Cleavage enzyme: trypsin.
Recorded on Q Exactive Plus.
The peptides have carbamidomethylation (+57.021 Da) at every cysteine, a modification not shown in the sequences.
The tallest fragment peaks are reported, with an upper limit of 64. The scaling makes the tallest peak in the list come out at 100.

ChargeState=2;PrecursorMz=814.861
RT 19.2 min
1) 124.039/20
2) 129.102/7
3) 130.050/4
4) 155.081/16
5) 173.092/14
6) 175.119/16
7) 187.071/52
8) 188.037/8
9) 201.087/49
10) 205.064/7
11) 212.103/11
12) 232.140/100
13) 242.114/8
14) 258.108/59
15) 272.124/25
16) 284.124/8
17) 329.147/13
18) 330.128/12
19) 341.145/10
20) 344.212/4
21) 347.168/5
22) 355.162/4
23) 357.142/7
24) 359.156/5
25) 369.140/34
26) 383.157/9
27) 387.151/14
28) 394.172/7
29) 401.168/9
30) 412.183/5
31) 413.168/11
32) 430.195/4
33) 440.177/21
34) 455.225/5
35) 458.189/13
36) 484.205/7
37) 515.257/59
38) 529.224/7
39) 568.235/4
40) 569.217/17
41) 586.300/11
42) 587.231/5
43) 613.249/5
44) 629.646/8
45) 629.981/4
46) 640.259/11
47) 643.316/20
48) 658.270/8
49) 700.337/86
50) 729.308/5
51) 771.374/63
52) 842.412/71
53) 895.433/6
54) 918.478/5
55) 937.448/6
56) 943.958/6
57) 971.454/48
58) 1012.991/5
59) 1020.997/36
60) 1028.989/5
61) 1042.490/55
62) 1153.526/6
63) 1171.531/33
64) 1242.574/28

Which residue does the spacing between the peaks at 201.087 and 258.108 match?
The interval measures 57.021 and matches glycine (G), residue mass 57.021.

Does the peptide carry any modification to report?
The answer is no.

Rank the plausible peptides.
EAGEAEAEAAGGAPADGR [very strong, 99%]

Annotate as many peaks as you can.
173.09 -> a2, 175.12 -> y1, 187.07 -> internal-GE, 201.09 -> b2, 232.14 -> y2, 258.11 -> b3, 272.12 -> internal-AEA, 284.12 -> internal-PAD, 329.15 -> internal-AGEA, 330.13 -> internal-EAE, 341.15 -> internal-PADG, 347.17 -> y3, 355.16 -> internal-APAD, 359.16 -> a4, 369.14 -> b4-H2O, 387.15 -> b4, 401.17 -> internal-EAEA, 430.20 -> a5, 440.18 -> b5-H2O, 458.19 -> b5, 515.26 -> y5, 569.22 -> b6-H2O, 586.30 -> y6, 587.23 -> b6, 640.26 -> b7-H2O, 643.32 -> y7, 658.27 -> b7, 700.34 -> y8, 771.37 -> y9, 842.41 -> y10, 971.45 -> y11, 1042.49 -> y12, 1153.53 -> y13-H2O, 1171.53 -> y13, 1242.57 -> y14

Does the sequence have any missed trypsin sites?
There are none.